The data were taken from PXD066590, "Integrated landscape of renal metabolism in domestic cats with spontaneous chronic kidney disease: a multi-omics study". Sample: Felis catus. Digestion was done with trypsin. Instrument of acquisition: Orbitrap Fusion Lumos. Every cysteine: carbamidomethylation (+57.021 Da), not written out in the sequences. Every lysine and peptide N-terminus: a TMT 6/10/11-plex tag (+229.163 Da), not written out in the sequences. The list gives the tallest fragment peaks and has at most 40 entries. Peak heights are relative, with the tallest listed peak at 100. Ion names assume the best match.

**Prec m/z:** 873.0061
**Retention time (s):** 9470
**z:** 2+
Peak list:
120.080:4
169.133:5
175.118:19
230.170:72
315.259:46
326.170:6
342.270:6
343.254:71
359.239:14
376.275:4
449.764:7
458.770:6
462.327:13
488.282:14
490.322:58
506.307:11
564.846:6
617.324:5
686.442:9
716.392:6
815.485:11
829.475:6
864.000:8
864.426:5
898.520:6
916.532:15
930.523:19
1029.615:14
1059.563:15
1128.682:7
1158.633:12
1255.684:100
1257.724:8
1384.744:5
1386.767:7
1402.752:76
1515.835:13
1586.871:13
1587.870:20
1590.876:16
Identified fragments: y1 = 175.118 | y3 = 359.239 | y4 = 488.282 | y5 = 617.324 | y6 = 716.392 | y7 = 829.475 | y8 = 930.523 | y9 = 1059.563 | y10 = 1158.633 | y11 = 1255.684 | y12 = 1402.752 | b1 = 343.254 | b2 = 490.322 | b4 = 686.442 | b5 = 815.485 | b6 = 916.532 | b7 = 1029.615 | b8 = 1128.682 | b9 = 1257.724 | b10 = 1386.767 | y12-H2O = 1384.744 | b6-H2O = 898.520 | a1 = 315.259 | a2 = 462.327 | prec-H2O++ = 864.000 | PVE internal = 326.170 | Imm-F = 120.080 | intact tag = 230.170
Hits:
* IFPVETLVEEAIR: 0.99
PTMs: only the fixed ones; Monoisotopic mass: 1743.9974 Da; Intensity explained: 85%; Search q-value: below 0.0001; Neutral mass: 1743.998 Da